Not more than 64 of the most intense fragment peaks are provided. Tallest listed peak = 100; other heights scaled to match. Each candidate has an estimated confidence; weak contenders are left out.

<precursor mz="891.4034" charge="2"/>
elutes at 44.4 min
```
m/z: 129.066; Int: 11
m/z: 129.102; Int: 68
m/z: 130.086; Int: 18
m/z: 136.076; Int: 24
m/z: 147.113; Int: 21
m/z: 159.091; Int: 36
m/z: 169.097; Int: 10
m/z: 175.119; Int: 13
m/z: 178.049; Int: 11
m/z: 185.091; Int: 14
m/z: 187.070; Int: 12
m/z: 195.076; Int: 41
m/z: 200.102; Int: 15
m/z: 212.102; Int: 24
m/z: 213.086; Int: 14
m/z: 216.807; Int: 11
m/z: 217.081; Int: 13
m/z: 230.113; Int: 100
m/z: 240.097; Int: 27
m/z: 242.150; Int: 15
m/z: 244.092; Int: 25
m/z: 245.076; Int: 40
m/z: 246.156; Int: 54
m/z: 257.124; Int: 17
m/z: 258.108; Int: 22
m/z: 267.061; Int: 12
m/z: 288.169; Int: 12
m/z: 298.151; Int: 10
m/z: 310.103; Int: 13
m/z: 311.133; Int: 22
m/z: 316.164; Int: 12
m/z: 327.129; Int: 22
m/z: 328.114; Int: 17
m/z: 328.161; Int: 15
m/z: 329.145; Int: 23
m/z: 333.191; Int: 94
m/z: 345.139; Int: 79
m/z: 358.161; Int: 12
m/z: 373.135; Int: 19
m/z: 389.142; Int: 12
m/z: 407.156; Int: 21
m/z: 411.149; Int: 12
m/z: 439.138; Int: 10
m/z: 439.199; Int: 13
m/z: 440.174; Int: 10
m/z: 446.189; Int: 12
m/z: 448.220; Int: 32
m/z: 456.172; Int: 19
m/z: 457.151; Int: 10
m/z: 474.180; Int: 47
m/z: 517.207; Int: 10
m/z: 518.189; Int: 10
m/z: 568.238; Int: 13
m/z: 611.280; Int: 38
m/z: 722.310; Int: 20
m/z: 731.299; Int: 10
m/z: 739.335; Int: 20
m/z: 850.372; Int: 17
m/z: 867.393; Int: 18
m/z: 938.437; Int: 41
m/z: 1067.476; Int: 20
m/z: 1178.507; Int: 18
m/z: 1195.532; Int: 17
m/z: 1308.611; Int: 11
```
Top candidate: TQDEIQEAQQYDWK
Confidence: 99%
PTMs: none
Elemental formula: C77H112N20O29
Monoisotopic mass: 1780.7904 Da
Mass error: +1.0 ppm
Measured neutral mass: 1780.792 Da
Interpreted peaks: [(230.11, "b2"), (333.19, "y2"), (345.14, "b3"), (129.10, "y1-H2O"), (474.18, "b4"), (938.44, "y7"), (245.08, "int. DE"), (611.28, "y4"), (159.09, "Imm-W"), (448.22, "y3"), (240.10, "int. QE-H2O"), (244.09, "int. QD"), (212.10, "b2-H2O"), (136.08, "Imm-Y"), (329.15, "int. QEA"), (311.13, "int. QEA-H2O"), (258.11, "int. QE"), (327.13, "b3-H2O"), (147.11, "y1"), (407.16, "int. QYD"), (722.31, "y5-NH3"), (739.34, "y5"), (1067.48, "y8"), (373.14, "int. QDE"), (456.17, "b4-H2O"), (867.39, "y6"), (130.09, "y1-NH3"), (1178.51, "y9-NH3"), (257.12, "int. QQ"), (1195.53, "y9"), (850.37, "y6-NH3"), (328.11, "b3-NH3"), (200.10, "int. AQ"), (328.16, "int. AQQ"), (242.15, "int. IQ"), (213.09, "b2-NH3"), (217.08, "int. DE-CO"), (358.16, "int. DEI"), (316.16, "y2-NH3"), (446.19, "a4"), (1308.61, "y10"), (457.15, "b4-NH3")]

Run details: Experimental condition: material: conidial surface peptides (trypsin shaving); medium: potato dextrose agar. Proteins were proteolysed with trypsin. Instrument = Q Exactive HF.